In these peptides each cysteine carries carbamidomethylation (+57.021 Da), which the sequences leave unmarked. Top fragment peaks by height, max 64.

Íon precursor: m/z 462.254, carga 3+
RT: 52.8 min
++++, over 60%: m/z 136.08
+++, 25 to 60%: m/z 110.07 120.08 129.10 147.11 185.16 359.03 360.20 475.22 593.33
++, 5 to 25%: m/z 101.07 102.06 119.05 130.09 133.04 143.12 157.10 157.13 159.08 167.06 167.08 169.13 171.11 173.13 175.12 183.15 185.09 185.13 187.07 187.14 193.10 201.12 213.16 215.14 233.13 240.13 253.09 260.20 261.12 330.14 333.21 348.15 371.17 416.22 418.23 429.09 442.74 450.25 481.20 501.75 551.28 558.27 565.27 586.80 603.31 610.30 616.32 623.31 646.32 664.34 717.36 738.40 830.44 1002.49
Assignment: VLAVGDLNKN(deam)GQR
Est. probability: 99%
Mods: deamidation on N10 | Elemental formula: C58H101N19O20 | Bonds covered: 9 of 12 | Source protein: pyruvate carboxylase (MEDL_25754, A0A8S3RTJ0) | Residues: 1117-1129 | Protein's organism: Mytilus edulis | Observed mass: 1383.740 Da
Fragment assignments:
mz,ion
101.07,imm. Q
175.12,y1
185.16,a2
213.16,b2
360.20,y3
475.22,y4
501.75,y9²⁺
551.28,y10²⁺
586.80,y11²⁺
603.31,y5
717.36,y6
830.44,y7
1002.49,y9

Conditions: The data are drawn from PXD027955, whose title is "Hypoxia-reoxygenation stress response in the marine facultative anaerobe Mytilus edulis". The analysed material came from Mytilus edulis. Recorded for this sample: material: digestive gland mitochondria; extract: phosphoprotein enrichment; treatment: normoxic control. The digest was prepared with trypsin. Spectrometer: Q Exactive.